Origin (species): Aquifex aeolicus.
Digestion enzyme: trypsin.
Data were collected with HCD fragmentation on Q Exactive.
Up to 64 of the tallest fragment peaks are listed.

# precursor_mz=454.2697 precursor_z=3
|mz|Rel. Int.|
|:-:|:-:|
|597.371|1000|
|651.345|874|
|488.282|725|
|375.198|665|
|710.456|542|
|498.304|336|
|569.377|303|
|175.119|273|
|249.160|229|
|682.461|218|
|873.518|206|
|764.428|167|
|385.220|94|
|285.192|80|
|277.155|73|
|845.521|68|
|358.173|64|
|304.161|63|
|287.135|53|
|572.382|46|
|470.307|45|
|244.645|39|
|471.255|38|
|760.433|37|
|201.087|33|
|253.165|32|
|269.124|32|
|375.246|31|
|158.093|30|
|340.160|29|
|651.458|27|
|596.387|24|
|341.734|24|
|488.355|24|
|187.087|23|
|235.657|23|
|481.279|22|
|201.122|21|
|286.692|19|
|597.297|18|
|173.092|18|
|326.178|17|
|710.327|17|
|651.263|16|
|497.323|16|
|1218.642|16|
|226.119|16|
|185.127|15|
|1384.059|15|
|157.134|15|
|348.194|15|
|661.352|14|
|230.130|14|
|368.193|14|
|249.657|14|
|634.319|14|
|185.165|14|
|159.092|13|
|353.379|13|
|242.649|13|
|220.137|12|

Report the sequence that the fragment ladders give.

The precursor appears at m/z 454.2697 with charge 3+; its neutral mass is 1359.787 Da.

y series from the C-terminal end, starting value H2O + H+ (19.018):
y1 175.119: +156.101 = R
y2 304.161: +129.042 = E
y3 375.198: +71.037 = A
y4 488.282: +113.084 = L/I
y5 651.345: +163.063 = Y
y6 764.428: +113.083 = L/I
The gap from the last y ion to the whole peptide (MH+) is 596.37, which corresponds to an open gap

From a start of one proton (1.007), the b ions read from the N-terminal end:
b? 385.220: +384.213 = an open gap
b? 498.304: +113.084 = L/I
b? 597.371: +99.067 = V
b? 710.456: +113.085 = L/I
b? 873.518: +163.062 = Y

These steps get as far as <gap 384.213>LVLYLAER, leaving the gaps open. L = Leu or Ile.

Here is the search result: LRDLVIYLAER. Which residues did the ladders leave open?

The gap of 384.213 is LRD, calculated 384.212.
The whole peptide comes to 1359.787 Da, against 1359.787 measured.

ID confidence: 99%
Fragment ions: internal-LA-CO at 157.134; y1-NH3 at 158.093; internal-AE-CO at 173.092; y1 at 175.119; internal-LA at 185.127; internal-AE at 201.087; y4^2 at 244.645; internal-IY-CO at 249.160; b4^2 at 249.657; b2-NH3 at 253.165; internal-IY at 277.155; y2-NH3 at 287.135; y2 at 304.161; y5^2 at 326.178; internal-YLA at 348.194; y3-NH3 at 358.173; b3-NH3 at 368.193; y3 at 375.198; b3 at 385.220; a4 at 470.307; y4-NH3 at 471.255; b4-NH3 at 481.279; y4 at 488.282; b4 at 498.304; a5 at 569.377; b5 at 597.371; y5-NH3 at 634.319; y5 at 651.345; a6 at 682.461; b6 at 710.456; y6 at 764.428; a7 at 845.521; b7 at 873.518